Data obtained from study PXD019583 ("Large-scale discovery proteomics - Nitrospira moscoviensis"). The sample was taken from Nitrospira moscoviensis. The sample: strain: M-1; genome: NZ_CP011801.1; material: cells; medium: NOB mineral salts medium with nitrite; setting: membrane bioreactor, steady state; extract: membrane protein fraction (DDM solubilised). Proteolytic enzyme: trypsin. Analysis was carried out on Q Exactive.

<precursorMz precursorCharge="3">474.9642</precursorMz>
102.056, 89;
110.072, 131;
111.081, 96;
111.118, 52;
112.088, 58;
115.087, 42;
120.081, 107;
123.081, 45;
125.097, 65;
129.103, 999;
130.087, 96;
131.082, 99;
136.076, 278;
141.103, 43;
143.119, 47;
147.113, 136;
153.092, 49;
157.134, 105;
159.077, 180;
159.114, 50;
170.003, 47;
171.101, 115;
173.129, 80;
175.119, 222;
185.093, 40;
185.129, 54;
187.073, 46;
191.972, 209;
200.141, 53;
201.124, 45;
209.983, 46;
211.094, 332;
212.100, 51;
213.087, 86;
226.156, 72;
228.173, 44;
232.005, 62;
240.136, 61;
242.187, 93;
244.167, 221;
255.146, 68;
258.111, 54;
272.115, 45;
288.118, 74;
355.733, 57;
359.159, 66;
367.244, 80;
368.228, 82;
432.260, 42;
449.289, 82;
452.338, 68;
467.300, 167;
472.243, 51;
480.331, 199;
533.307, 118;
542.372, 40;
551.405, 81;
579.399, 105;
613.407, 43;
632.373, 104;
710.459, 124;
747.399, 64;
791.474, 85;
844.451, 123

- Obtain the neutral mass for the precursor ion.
  It comes to 1421.871 Da, via (m/z − 1.00728) × 3.

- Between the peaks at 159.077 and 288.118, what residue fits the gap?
  Taking the difference yields 129.041, in agreement with glutamate (E), residue mass 129.043.

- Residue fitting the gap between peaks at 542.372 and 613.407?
  A gap of 71.035 fits alanine (A), residue mass 71.037.

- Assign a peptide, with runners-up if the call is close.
  - TGEALKIPAAKVPK (prob. 99%)

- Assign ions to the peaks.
  129.103 → y1-H2O
244.167 → y2
159.077 → b2
147.113 → y1
710.459 → y7
131.082 → a2
130.087 → y1-NH3
102.056 → imm E
288.118 → b3
226.156 → y2-H2O
359.159 → b4
355.733 → y7^2
472.243 → b5
613.407 → y6
432.260 → b9-H2O^2
542.372 → y5